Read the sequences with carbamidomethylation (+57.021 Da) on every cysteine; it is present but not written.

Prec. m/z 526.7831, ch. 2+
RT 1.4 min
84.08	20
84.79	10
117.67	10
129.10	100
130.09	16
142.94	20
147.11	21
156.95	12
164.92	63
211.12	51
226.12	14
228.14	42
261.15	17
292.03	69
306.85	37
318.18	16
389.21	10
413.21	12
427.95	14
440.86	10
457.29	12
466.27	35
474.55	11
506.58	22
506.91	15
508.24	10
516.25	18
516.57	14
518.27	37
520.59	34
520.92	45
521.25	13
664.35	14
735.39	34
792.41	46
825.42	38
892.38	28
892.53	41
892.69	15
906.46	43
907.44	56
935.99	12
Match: ARPNGPAAGNK
Est. probability: 0.99
Modifications: none | Molecular formula: C43H73N17O14 | Theoretical neutral mass: 1051.5523 Da | Error: -0.6 ppm | Matched intensity: 46% | Bonds covered: 5 of 10 | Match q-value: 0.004 | Cleavage: one end was not made by the enzyme | Order not fixed by the main ion series: A1-R2, P3-A7
Labelled peaks: 129.10 = y(1)-H2O, 211.12 = b(2)-NH3, 792.41 = b(9), 906.46 = b(10), 228.14 = b(2), 825.42 = y(9), 518.27 = precursor-NH3(2+), 735.39 = b(8), 147.11 = y(1), 84.08 = K-NH3 immonium, 261.15 = y(2), 130.09 = y(1)-NH3, 318.18 = y(3), 226.12 = int(GPA), 664.35 = b(7), 413.21 = y(9)(2+), 389.21 = y(4)

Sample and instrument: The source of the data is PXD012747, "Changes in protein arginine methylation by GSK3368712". Derived from Homo sapiens. Digest: trypsin. The fragments were produced by HCD.